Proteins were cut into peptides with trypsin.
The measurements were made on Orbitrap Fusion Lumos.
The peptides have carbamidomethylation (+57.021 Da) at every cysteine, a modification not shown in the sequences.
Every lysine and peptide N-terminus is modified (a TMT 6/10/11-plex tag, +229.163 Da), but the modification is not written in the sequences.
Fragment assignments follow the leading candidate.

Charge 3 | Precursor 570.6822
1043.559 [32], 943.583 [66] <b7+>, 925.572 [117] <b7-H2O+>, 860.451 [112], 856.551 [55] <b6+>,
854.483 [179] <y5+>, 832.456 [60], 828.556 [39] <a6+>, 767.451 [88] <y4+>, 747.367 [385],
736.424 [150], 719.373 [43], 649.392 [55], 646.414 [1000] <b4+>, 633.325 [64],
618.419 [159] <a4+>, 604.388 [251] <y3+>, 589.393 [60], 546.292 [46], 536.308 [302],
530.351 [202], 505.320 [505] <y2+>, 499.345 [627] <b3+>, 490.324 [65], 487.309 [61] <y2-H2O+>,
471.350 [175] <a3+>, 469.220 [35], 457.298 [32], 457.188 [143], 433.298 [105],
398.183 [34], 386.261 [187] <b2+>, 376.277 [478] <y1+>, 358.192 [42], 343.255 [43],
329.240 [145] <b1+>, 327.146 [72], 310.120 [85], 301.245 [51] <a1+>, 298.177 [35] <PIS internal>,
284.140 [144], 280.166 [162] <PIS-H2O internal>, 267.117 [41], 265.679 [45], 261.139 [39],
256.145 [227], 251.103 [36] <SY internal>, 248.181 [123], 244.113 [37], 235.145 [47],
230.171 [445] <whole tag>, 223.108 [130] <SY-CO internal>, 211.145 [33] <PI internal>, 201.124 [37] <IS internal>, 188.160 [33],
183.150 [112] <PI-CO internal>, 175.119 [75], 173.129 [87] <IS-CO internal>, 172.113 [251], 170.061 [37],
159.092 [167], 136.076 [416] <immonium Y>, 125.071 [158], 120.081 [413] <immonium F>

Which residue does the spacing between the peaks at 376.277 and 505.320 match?
The peaks are 129.043 apart, matching glutamate (E) with residue mass 129.043.

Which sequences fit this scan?
VGIFPISYVEK (0.99)